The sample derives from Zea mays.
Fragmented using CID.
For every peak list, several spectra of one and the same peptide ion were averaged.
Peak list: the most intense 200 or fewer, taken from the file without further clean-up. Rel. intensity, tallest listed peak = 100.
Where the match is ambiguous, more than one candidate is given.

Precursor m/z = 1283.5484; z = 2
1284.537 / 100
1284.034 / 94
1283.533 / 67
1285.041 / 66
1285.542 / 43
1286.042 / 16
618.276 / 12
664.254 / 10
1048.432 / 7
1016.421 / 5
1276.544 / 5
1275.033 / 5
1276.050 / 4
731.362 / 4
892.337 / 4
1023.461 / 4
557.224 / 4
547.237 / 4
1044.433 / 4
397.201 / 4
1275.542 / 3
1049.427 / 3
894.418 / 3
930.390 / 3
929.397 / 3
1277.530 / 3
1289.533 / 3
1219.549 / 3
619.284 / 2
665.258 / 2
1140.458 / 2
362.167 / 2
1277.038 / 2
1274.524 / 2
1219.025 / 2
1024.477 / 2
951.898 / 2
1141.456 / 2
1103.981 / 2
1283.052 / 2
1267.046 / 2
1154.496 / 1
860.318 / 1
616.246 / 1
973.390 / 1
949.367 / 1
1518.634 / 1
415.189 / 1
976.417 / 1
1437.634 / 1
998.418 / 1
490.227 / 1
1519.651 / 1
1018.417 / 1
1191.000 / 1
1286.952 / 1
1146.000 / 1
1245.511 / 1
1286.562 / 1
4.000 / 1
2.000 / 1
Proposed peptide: STVTC[Carbamidomethyl]DPMGVTQSWSGTDVC[Carbamidomethyl]SYK, fairly confident
Calculated monoisotopic mass: 2565.0822 Da; Matched intensity: 76%; Order not shown by the fragments: S1-D6, P7-M8, T11-Q12, S13-W14, G16-V19, S21-K23
Annotation: 1284.537: p^2 iso2 | 1284.034: p^2 iso1 | 1283.533: p^2 | 1285.041: p^2 iso3 | 664.254: b6 | 1048.432: b10 | 1016.421: y9 | 1276.544: p-NH3^2 iso3 | 1275.033: p-NH3^2 | 1276.050: p-NH3^2 iso2 | 892.337: b8 | 557.224: y4 | 397.201: y3 | 1275.542: p-NH3^2 iso1 | 1049.427: b10 iso1 | 930.390: y8 iso1 | 929.397: y8 | 1289.533: y11 | 665.258: b6 iso1 | 1274.524: p-H2O^2 | 951.898: y17^2 | 949.367: b9 | 1518.634: y13 | 998.418: y9-H2O | 1519.651: y13 iso1